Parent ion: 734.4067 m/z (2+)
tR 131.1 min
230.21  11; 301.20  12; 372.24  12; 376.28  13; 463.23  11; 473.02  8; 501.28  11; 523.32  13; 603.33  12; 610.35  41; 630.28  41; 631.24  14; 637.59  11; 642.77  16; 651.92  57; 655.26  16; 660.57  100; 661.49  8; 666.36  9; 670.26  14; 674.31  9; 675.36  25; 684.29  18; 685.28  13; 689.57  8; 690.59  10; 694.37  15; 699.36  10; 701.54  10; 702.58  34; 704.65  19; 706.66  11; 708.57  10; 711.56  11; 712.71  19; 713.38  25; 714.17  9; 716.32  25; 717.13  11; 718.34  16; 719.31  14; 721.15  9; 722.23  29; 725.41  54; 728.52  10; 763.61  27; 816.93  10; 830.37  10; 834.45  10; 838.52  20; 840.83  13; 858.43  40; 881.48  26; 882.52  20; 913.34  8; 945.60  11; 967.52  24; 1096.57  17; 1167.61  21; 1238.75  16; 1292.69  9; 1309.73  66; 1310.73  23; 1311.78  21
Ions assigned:
  523.32 y2
  610.35 y3
  838.52 y5
  967.52 y6
  1096.57 y7
  1167.61 y8
  301.20 b1
  372.24 b2
  501.28 b3
  630.28 b4
  858.43 b6
  945.60 b7
  651.92 b8 2+
  725.41 p-H2O 2+
  631.24 b4 13C
Suggested sequence: [TMT6plex]-AAEEVESK[TMT6plex]F - 0.99
Mass error: -2.3 ppm
Intensity explained: 31%
Bond coverage: 7 of 8
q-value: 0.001
Measured neutral mass: 1466.799 Da
Order not fixed by the main ion series: V5-E6

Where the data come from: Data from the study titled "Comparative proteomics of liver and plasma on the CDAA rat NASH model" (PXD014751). The biological source of the sample is Rattus norvegicus. Experimental condition: strain: Han Wistar (RjHan:WI); time: 12 weeks on diet; diet: CDAA and CSAA animals mixed in one TMT plex. Peptides were generated by digestion with trypsin. Recorded with CID fragmentation (instrument: Orbitrap Fusion Lumos). The fragment scans are low resolution (about ±0.5 m/z).